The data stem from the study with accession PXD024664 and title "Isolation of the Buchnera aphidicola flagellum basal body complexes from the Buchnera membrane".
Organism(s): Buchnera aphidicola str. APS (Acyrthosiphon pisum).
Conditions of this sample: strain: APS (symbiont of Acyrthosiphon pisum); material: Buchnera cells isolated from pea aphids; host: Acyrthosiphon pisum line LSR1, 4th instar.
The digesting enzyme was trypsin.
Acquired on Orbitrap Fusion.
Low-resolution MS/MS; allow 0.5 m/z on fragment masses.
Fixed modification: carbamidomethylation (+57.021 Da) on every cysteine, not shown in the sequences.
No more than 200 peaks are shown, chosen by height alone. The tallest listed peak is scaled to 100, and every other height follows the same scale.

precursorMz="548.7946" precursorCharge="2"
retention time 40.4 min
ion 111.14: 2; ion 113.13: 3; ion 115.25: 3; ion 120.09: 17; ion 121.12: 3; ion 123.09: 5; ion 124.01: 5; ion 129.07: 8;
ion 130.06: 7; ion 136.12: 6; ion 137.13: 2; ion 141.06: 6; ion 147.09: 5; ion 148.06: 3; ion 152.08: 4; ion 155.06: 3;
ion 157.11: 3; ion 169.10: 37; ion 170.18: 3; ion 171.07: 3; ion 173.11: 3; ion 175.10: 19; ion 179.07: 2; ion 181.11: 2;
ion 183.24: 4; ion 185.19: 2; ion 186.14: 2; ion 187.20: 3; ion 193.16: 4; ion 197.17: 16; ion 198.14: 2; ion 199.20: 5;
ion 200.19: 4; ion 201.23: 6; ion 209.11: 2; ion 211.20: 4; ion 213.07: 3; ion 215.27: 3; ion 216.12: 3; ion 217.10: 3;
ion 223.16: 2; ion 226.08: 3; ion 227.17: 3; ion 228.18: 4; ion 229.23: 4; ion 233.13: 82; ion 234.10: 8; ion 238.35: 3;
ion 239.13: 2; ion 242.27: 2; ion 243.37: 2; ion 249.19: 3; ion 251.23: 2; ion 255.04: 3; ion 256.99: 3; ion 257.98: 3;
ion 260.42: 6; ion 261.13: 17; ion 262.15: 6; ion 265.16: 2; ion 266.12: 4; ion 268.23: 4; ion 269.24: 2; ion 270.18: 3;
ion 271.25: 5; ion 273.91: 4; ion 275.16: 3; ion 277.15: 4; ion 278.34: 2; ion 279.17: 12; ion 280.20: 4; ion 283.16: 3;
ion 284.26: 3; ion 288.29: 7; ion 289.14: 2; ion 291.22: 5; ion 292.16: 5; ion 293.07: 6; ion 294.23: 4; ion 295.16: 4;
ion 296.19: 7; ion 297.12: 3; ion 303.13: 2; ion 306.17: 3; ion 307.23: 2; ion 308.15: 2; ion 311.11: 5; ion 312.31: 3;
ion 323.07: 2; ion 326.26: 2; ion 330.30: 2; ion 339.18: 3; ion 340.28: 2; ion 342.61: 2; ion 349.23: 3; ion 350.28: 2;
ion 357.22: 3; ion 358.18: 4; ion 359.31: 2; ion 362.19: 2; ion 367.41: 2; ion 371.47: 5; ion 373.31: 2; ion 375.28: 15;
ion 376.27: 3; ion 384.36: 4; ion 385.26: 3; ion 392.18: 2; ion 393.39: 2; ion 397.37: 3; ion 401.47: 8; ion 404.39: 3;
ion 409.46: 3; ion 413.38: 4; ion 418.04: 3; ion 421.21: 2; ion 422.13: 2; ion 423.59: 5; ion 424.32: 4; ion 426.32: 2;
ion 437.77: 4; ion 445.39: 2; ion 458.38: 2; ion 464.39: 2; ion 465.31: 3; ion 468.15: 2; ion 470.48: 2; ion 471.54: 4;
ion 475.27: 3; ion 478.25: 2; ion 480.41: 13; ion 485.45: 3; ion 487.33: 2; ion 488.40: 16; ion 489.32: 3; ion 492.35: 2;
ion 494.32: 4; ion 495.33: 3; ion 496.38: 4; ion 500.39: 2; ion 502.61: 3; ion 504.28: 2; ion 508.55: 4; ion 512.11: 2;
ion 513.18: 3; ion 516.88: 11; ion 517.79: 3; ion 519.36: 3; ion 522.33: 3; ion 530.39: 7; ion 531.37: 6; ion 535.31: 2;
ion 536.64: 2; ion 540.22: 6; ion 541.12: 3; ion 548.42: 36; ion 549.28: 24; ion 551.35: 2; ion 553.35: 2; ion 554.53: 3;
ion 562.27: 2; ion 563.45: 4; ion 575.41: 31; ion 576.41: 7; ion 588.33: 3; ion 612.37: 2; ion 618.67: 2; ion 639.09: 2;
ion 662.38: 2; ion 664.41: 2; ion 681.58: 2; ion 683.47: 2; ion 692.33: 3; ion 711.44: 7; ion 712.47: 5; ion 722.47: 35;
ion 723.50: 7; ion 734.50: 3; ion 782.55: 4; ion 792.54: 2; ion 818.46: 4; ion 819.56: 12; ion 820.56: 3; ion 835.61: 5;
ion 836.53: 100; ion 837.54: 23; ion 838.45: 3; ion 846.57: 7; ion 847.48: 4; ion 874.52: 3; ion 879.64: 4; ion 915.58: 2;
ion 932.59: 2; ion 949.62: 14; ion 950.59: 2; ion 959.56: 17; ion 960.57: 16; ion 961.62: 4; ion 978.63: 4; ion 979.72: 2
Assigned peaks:
mz,ion
175.10,y(1)
233.13,a(2)
261.13,b(2)
357.22,b(3)-H2O
358.18,b(3)-NH3
375.28,b(3)
376.27,b(3) M+1
488.40,y(4)
489.32,y(4) M+1
504.28,b(4)-H2O
522.33,b(4)
575.41,y(5)
576.41,y(5) M+1
722.47,y(6)
723.50,y(6) M+1
819.56,y(7)-NH3
820.56,y(7)-NH3 M+1
836.53,y(7)
837.54,y(7) M+1
949.62,y(8)
950.59,y(8) M+1
Top candidate: M(ox)INFSSLLR
Match confidence: secure
PTMs: oxidation on M1 | Elemental formula: C48H81N13O14S | Precursor error: -0.0 ppm | Backbone bonds with an ion: 6 of 8 | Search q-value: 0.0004 | Protein: Flagellar biosynthesis protein FlhA (flhA, P57335) | Location: 1-9 | Neutral mass: 1095.575 Da